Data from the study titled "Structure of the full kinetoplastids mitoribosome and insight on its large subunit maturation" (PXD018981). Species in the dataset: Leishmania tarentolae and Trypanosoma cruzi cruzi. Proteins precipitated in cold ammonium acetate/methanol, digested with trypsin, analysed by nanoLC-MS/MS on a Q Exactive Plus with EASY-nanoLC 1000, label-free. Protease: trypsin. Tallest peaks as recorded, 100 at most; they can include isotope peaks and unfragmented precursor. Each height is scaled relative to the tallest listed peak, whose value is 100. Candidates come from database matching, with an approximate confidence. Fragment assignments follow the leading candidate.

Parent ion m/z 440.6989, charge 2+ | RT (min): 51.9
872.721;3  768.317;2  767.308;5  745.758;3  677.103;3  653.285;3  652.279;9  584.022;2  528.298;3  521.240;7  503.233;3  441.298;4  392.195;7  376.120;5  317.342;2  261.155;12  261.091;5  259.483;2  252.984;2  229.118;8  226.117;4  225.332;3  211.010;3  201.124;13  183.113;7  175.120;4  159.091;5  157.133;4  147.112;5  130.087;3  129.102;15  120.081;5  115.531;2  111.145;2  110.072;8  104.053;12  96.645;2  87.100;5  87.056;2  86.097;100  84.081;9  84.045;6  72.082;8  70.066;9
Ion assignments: 147.11 y1 +K, 261.16 y2 +N, 392.20 y3 +M, 521.24 y4 +E, 652.28 y5 +M, 767.31 y6 +D, 229.12 b2 +LD, 129.10 y1-H2O, 130.09 y1-NH3, 503.23 y4-H2O, 201.12 a2, 261.09 int ME, 376.12 int DME, 84.05 imm(E-H2O), 84.08 imm(K-NH3), 86.10 imm(L/I), 87.06 imm(N), 104.05 imm(M), 87.10 imm(L/I)+i, 653.29 y5+i, 768.32 y6+i
Candidate: LDMEMNK (low, 50%); or IDMEMNK (low, 50%)
These differ only by I and L, which have the same mass.
Observed mass: 879.383 Da